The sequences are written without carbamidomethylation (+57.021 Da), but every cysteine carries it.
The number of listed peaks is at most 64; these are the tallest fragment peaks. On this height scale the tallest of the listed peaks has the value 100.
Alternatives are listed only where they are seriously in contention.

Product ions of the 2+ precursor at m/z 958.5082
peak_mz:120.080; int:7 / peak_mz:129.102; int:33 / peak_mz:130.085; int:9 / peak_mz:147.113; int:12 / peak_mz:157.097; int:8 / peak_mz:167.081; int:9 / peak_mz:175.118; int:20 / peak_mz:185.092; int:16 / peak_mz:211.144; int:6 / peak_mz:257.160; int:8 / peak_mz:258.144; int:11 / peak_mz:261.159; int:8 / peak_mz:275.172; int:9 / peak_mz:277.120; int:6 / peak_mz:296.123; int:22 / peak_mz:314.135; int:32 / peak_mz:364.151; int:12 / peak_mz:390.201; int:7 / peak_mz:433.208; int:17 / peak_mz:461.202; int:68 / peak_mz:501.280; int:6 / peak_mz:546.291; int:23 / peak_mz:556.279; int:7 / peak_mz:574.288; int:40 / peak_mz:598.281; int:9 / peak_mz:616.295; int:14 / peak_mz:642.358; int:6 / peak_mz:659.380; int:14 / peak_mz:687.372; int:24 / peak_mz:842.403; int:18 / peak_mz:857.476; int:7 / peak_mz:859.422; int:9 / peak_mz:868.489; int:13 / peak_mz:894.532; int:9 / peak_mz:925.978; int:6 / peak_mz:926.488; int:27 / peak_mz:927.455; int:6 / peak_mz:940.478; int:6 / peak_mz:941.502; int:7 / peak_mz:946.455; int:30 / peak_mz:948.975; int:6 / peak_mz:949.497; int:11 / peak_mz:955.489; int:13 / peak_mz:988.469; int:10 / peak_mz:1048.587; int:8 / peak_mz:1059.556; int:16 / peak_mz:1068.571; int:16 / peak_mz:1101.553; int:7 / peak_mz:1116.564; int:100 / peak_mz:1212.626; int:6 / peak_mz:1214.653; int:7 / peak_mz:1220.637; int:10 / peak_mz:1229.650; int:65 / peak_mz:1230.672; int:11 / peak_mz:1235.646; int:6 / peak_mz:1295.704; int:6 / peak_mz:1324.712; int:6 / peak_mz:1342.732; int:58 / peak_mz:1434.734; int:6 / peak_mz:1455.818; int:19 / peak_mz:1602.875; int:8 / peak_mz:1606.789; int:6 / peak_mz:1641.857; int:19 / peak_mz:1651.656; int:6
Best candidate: PSEFILLGLSSRPEDQK - 0.99
PTMs: none
Elemental formula: C85H138N22O28
Calculated mass: 1915.0051 Da
Precursor mass error: -1.7 ppm
Share of listed intensity explained: 77%
Bonds covered: 13 of 16
Measured neutral mass: 1915.002 Da
Residues whose order the peaks leave open: P1-S2, S11-R12, P13-E14
Annotated peaks: 147.113 is y1, 275.172 is y2, 390.201 is y3, 616.295 is y5, 859.422 is y7, 946.455 is y8, 1116.564 is y10, 1229.650 is y11, 1342.732 is y12, 1455.818 is y13, 1602.875 is y14, 185.092 is b2, 314.135 is b3, 461.202 is b4, 574.288 is b5, 687.372 is b6, 857.476 is b8, 1641.857 is b15, 129.102 is y1-H2O, 130.085 is y1-NH3, 257.160 is y2-H2O, 258.144 is y2-NH3, 598.281 is y5-H2O, 842.403 is y7-NH3, 1212.626 is y11-NH3, 1324.712 is y12-H2O, 167.081 is b2-H2O, 296.123 is b3-H2O, 556.279 is b5-H2O, 642.358 is b12-NH3²⁺, 157.097 is a2, 433.208 is a4, 546.291 is a5, 659.380 is a6, 949.497 is prec-H2O²⁺, 261.159 is internal FI, 277.120 is internal EF, 364.151 is internal SEF, 120.080 is imm F

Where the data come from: Experimental condition: run type: standard. Precursors were fragmented using HCD. Sample: chemically synthesised peptides.